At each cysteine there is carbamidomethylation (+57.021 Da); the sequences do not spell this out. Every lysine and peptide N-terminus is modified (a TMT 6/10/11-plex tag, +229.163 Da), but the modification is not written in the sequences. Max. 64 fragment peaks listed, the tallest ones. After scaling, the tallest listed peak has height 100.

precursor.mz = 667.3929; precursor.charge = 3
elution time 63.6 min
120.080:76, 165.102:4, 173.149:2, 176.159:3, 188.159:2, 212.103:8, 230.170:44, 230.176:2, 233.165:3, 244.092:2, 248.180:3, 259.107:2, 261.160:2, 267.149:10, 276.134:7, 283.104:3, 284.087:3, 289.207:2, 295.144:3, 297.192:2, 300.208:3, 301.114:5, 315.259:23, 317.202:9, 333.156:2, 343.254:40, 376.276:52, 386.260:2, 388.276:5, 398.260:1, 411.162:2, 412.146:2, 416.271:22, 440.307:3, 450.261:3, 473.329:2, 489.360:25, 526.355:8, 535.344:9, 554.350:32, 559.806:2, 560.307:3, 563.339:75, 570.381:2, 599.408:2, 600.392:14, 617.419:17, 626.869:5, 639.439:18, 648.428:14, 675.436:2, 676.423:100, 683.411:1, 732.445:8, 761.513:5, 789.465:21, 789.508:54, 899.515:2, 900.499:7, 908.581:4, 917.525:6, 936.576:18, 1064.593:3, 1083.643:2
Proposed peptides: {"SVFIIFFQGDQLK": "99%"}
PTMs: only the fixed ones | Molecular formula: C91[13C]8H152N18[15N]2O23 | Calculated monoisotopic mass: 1999.1548 Da | Share of listed intensity explained: 78% | Backbone bonds with an ion: 12 of 12 | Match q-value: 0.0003 | Measured neutral mass: 1999.157 Da | Residues the ladder does not order: none
Ion assignments: 376.276 y1, 489.360 y2, 617.419 y3, 732.445 y4, 789.465 y5, 917.525 y6, 1064.593 y7, 317.202 b1, 416.271 b2, 563.339 b3, 676.423 b4, 789.508 b5, 936.576 b6, 1083.643 b7, 599.408 y3-H2O, 600.392 y3-NH3, 899.515 y6-H2O, 900.499 y6-NH3, 450.261 y6-H2O 2+, 398.260 b2-H2O, 289.207 a1, 388.276 a2, 535.344 a3, 648.428 a4, 761.513 a5, 908.581 a6, 233.165 internal FI-CO, 244.092 internal DQ, 261.160 internal FI, 267.149 internal FF-CO, 276.134 internal FQ, 295.144 internal FF, 301.114 internal QGD, 333.156 internal FQG, 120.080 immonium F, 230.170 cleaved tag

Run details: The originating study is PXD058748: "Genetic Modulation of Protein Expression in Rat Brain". The sample analysed here came from Rattus norvegicus. Sample details: material: whole brain. Proteins were proteolysed with trypsin. Recorded with HCD fragmentation (instrument: Orbitrap Fusion).